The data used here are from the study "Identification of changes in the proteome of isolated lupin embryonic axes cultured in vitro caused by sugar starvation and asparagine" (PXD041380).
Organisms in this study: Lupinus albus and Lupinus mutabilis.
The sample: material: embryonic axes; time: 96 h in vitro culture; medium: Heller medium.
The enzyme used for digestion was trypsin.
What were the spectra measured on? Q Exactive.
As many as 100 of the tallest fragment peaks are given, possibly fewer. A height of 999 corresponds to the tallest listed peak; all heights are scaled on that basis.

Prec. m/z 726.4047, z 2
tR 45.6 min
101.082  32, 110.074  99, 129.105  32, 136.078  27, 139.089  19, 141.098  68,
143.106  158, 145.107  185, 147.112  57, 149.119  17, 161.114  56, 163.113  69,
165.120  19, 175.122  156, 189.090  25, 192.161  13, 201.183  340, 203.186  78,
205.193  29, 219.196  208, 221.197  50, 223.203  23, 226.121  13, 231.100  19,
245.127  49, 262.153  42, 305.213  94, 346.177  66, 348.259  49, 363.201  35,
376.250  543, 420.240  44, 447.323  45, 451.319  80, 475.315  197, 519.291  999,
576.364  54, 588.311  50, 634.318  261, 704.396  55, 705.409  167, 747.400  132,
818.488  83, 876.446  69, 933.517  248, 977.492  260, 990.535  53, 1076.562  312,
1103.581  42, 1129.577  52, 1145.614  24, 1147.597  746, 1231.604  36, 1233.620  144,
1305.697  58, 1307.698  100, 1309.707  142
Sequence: (itraq8)-AVTELN(deam)GVTSR
Assignment confidence: 99%
Elemental formula: C54[13C]7H106N17[15N]O22 | Theoretical neutral mass: 1450.7934 Da | Share of listed intensity explained: 55% | Backbone bonds with an ion: 10 of 10 | Neutral mass: 1450.795 Da | Order not shown by the fragments: none
What each peak is: 175.12 is y1, 231.10 is int. TE, 245.13 is y2-17, 262.15 is y2, 305.21 is tag ion, 346.18 is y3-17, 348.26 is a1, 363.20 is y3, 376.25 is b1, 447.32 is a2, 475.32 is b2, 519.29 is y5, 576.36 is b3, 634.32 is y6, 705.41 is b4, 747.40 is y7, 818.49 is b5, 876.45 is y8, 933.52 is b6, 977.49 is y9, 990.54 is b7, 1076.56 is y10